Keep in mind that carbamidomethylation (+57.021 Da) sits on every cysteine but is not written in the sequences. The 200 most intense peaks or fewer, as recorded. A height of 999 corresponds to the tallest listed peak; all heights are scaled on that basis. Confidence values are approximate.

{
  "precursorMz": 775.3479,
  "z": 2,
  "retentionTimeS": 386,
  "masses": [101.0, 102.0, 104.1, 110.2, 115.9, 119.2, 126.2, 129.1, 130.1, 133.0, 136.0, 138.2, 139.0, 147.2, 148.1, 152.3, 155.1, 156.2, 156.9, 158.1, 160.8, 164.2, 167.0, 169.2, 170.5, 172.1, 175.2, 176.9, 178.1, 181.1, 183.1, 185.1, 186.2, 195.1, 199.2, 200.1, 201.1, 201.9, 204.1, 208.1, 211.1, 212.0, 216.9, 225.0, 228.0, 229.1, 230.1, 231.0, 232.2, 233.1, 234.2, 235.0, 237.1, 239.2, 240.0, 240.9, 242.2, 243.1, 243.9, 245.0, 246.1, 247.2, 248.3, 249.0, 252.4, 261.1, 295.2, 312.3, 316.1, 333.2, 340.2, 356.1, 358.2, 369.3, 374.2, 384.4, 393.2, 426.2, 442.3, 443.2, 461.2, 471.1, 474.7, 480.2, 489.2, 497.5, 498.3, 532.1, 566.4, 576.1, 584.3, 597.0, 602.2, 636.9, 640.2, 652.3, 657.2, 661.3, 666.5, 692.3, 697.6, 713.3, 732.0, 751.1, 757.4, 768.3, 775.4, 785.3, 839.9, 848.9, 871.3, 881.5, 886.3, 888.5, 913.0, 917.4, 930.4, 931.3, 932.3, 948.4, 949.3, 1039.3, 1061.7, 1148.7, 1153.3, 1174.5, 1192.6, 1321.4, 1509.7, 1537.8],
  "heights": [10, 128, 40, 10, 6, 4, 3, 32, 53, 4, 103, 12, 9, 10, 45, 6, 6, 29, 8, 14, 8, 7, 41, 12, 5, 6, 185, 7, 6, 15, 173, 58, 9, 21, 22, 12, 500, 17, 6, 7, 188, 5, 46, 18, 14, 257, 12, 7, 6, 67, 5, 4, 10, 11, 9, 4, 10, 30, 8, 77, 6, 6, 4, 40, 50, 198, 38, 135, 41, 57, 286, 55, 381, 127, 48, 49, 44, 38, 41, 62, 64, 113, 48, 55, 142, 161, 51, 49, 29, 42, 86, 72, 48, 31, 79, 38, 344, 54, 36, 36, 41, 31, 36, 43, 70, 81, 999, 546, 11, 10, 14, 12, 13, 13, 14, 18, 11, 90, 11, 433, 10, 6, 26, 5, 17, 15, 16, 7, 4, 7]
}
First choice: EVEMLYQCQGHR, probability 99%
Molecular formula: C64H100N20O21S2
Precursor mass error: -0.1 ppm
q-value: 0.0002
Order not fixed by the main ion series: E1-V2
Peak annotations: y6 (785.3), a2 (201.1), y7 (948.4), b3 (358.2), y5 (657.2), b3-H2O (340.2), b2 (229.1), b2-H2O (211.1), y1 (175.2), y4 (497.5), b4 (489.2), y2 (312.3), a1 (102.0), y3 (369.3), b4-H2O (471.1), imm. Y (136.0), y7-NH3 (931.3), b5-H2O (584.3), y6-NH3 (768.3), y5-NH3 (640.2), y9++ (597.0), a4 (461.2), y4-NH3 (480.2), y10++ (661.3), y4 13C (498.3), b5 (602.2), y7++ (474.7), y6++ (393.2), imm. M (104.1), y2-NH3 (295.2), y8 (1061.7), y9 (1192.6), y9-H2O (1174.5), y1-NH3 (158.1), y7-H2O (930.4), y7-NH3 13C (932.3), y7 13C (949.3)

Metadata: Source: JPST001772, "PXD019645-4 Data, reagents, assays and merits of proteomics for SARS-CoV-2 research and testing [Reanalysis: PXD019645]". Cell lysates digested, fractionated, analysed by LC-MS/MS on an Orbitrap Fusion Lumos. Protein digestion was performed with trypsin. Data acquired on Orbitrap Fusion Lumos. Fragment tolerance: 0.5 m/z.